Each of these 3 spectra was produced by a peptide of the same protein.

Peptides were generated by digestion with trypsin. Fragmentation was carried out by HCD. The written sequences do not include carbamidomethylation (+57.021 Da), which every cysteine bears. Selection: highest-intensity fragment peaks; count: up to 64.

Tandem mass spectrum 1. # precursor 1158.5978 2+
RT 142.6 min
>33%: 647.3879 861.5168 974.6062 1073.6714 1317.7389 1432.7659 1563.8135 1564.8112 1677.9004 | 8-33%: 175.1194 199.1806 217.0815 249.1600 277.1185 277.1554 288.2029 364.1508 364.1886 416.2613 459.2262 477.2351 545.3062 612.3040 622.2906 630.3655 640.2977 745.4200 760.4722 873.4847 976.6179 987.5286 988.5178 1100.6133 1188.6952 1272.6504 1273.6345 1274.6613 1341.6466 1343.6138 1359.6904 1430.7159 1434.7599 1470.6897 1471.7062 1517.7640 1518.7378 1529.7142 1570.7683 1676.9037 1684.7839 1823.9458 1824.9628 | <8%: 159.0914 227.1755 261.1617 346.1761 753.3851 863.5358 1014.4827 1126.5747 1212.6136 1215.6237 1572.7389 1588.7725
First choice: YLSEFLMDEDVITLPYVLR
How sure: 99%
Assigned peaks: 175.1194 (y1+) | 217.0815 (internal SE) | 249.1600 (a2+) | 261.1617 (internal FL) | 277.1185 (internal EF) | 277.1554 (b2+) | 288.2029 (y2+) | 346.1761 (b3-H2O+) | 364.1508 (internal SEF) | 364.1886 (b3+) | 477.2351 (internal LSEF) | 612.3040 (a5+) | 622.2906 (b5-H2O+) | 630.3655 (y5-NH3+) | 640.2977 (b5+) | 647.3879 (y5+) | 753.3851 (b6+) | 760.4722 (y6+) | 861.5168 (y7+) | 974.6062 (y8+) | 1073.6714 (y9+) | 1188.6952 (y10+) | 1317.7389 (y11+) | 1432.7659 (y12+) | 1563.8135 (y13+) | 1564.8112 (y13+ M+1) | 1676.9037 (y14+) | 1677.9004 (y14+ M+1) | 1823.9458 (y15+) | 1824.9628 (y15+ M+1)
Another precursor seems to contribute: IIWEFADHLSEEVDAEASASGDINQSLEQLR, charge 3, m/z 1158.22; its peaks: 227.1755 (b2+) | 416.2613 (y3+) | 545.3062 (y4+) | 745.4200 (y6+) | 873.4847 (y7+) | 987.5286 (y8+) | 1100.6133 (y9+) | 1212.6136 (b10+) | 1272.6504 (y11+) | 1341.6466 (b11+) | 1359.6904 (y12+) | 1430.7159 (y13+) | 1470.6897 (b12+) | 1517.7640 (y14+) | 1684.7839 (b14+)

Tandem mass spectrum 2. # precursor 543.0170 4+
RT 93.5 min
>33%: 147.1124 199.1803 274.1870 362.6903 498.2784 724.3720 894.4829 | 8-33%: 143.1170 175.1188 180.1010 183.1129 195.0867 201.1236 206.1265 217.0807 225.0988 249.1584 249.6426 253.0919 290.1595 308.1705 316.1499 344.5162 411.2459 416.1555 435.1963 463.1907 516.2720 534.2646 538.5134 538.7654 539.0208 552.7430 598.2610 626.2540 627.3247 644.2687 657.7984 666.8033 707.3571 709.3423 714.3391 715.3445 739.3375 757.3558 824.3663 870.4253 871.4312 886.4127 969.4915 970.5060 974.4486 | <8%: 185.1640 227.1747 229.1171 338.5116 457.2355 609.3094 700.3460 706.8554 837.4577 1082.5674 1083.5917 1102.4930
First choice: EVDHYLFSFHGLPESHVR
How sure: 99%
Assigned peaks: 175.1188 (y1+) | 195.0867 (internal HG) | 201.1236 (a2+) | 206.1265 (y3++) | 217.0807 (internal ES) | 225.0988 (internal SH) | 229.1171 (b2+) | 249.6426 (y4++) | 253.0919 (internal DH) | 274.1870 (y2+) | 308.1705 (internal HGL) | 316.1499 (a3+) | 344.5162 (y9+++) | 362.6903 (y6++) | 411.2459 (y3+) | 416.1555 (internal DHY) | 457.2355 (y15++++) | 463.1907 (b4-H2O+) | 498.2784 (y4+) | 516.2720 (y9++) | 538.5134 (precursor-H2O++++) | 538.7654 (precursor-NH3++++) | 539.0208 (precursor-NH3++++ M+1) | 609.3094 (y15+++) | 626.2540 (b5-H2O+) | 627.3247 (y5+) | 644.2687 (b5+) | 657.7984 (b11-H2O++) | 666.8033 (b11++) | 706.8554 (y12++) | 714.3391 (b12-H2O++) | 724.3720 (y6+) | 739.3375 (b6-H2O+) | 757.3558 (b6+) | 837.4577 (y7+) | 886.4127 (b7-H2O+) | 894.4829 (y8+)

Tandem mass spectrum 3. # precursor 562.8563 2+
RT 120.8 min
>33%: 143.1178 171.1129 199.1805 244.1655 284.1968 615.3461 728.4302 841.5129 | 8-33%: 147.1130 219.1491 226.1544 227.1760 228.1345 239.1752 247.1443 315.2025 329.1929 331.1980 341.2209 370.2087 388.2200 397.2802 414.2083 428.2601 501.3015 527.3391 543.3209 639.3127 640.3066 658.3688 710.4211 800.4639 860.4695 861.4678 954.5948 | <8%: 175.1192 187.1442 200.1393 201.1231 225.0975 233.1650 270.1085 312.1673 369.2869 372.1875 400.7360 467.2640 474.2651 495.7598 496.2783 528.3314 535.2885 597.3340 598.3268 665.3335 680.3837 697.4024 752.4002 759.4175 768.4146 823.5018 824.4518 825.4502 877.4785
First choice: GLLLINIGSPK
How sure: 99%
Assigned peaks: 143.1178 (a2+) | 147.1130 (y1+) | 171.1129 (b2+) | 199.1805 (internal LL-CO) | 200.1393 (internal IN-CO) | 226.1544 (y2-H2O+) | 227.1760 (internal LL) | 228.1345 (internal IN) | 244.1655 (y2+) | 284.1968 (b3+) | 331.1980 (y3+) | 341.2209 (internal LIN) | 369.2869 (a4+) | 370.2087 (y4-H2O+) | 372.1875 (internal NIGS) | 388.2200 (y4+) | 397.2802 (b4+) | 501.3015 (y5+) | 597.3340 (y6-H2O+) | 615.3461 (y6+) | 710.4211 (y7-H2O+) | 728.4302 (y7+) | 823.5018 (y8-H2O+) | 841.5129 (y8+) | 954.5948 (y9+)
Another precursor seems to contribute: HSSIVDLATTMVVGPR, charge 3, m/z 561.63; its peaks: 175.1192 (y1+) | 225.0975 (b2+) | 329.1929 (y3+) | 428.2601 (y4+) | 639.3127 (b6+) | 658.3688 (y6+) | 759.4175 (y7+) | 860.4695 (y8+)

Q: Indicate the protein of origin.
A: Ferrochelatase (hemH, Q6MHT3, Bdellovibrio bacteriovorus).

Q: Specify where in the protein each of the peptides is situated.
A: GLLLINIGSPK (5-15), YLSEFLMDEDVITLPYVLR (25-43), EVDHYLFSFHGLPESHVR (183-200).

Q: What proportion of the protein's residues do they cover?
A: They cover 48 of 335 residues (14%).